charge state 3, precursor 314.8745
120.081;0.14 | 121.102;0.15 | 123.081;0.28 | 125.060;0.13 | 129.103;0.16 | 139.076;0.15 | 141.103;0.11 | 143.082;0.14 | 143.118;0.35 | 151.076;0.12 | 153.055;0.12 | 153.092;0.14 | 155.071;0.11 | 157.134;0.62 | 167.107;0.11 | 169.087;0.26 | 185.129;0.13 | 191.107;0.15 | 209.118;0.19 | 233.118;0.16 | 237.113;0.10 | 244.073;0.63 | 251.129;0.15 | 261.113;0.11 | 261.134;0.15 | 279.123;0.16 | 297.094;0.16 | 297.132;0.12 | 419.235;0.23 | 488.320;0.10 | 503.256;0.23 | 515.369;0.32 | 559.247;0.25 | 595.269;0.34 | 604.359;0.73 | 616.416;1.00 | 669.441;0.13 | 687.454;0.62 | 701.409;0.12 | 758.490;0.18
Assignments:
  515.369 y4
  616.416 y5
  687.454 y6
  758.490 y7
  185.129 b2
  129.103 y1-18
  669.441 y6-18
  157.134 a2
Suggested sequence: ALAATLRVK
Conf.: 0.99
Chemical formula: C42H79N13O11
Error: -0.6 ppm
Matched intensity: 33%
Order not shown by the fragments: A1-L2, L6-K9

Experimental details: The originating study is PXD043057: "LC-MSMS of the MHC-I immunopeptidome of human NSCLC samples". Taxonomy: Homo sapiens. Experimental condition: material: lung tumor tissue; clinical group: non-small cell lung carcinoma; extract: MHC class I immunoprecipitation (W6/32), eluted peptides. These are peptides measured without any protease digest. Acquisition instrument: orbitrap.